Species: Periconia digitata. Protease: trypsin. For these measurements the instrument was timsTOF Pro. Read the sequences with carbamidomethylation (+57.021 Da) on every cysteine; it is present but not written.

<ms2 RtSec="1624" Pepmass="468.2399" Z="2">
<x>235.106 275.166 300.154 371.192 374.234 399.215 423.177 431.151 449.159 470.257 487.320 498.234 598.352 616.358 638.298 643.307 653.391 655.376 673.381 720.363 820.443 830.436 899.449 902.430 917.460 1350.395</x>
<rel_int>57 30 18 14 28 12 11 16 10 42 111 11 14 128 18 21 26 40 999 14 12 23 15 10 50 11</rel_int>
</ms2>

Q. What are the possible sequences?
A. DFGELVAGK
Confidence in the match: firm
Lower-ranked matches: none

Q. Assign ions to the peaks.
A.
ion	m/z
a2	235.11
y3	275.17
y4	374.23
int. GELV	399.22
b4-18	431.15
b4	449.16
y5	487.32
y6-18	598.35
y6	616.36
y7	673.38
y8	820.44

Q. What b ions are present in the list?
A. b4.

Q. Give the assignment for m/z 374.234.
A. The identity of the m/z 374.234 peak is y4: the last 4 residues (VAGK), charge 1+.

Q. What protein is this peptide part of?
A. SCP2 domain-containing protein (PDIGIT_LOCUS12614, A0A9W4XSW8), residues 81 to 89.

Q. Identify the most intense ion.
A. That's y7 at m/z 673.381, in other words the last 7 residues (GELVAGK), charge 1+.